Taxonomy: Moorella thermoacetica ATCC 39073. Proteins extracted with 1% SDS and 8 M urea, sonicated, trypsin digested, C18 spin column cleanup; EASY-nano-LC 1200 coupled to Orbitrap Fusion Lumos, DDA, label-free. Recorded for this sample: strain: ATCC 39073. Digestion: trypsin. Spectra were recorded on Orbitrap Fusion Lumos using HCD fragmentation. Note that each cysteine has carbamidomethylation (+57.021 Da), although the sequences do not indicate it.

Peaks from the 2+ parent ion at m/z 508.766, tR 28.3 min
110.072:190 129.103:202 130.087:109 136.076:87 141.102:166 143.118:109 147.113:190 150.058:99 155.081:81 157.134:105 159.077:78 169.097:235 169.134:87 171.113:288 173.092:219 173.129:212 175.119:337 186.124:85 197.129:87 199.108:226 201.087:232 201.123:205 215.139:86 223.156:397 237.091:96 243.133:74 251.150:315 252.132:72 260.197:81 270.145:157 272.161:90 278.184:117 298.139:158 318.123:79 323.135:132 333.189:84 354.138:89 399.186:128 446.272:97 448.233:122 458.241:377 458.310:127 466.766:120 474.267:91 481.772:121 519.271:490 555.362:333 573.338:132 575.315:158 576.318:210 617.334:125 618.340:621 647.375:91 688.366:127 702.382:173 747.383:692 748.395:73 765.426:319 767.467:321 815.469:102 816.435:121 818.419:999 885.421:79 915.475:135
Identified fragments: 171.113 [a2], 175.119 [y1], 199.108 [b2], 252.132 [b3-H2O], 270.145 [b3], 298.139 [int. PAE], 318.123 [y2-NH3], 399.186 [b4], 448.233 [y3], 458.241 [y8^2+], 519.271 [y4], 618.340 [y5], 747.383 [y6], 818.419 [y7], 915.475 [y8]
Interpretation: TPAEVALCR (prob. 99%)
PTMs: only the fixed ones | Elemental formula: C42H73N13O14S | Theoretical neutral mass: 1015.5121 Da | Intensity explained: 40% | Bonds covered: 7 of 8 | Observed mass: 1015.517 Da | Order not fixed by the main ion series: L7-C8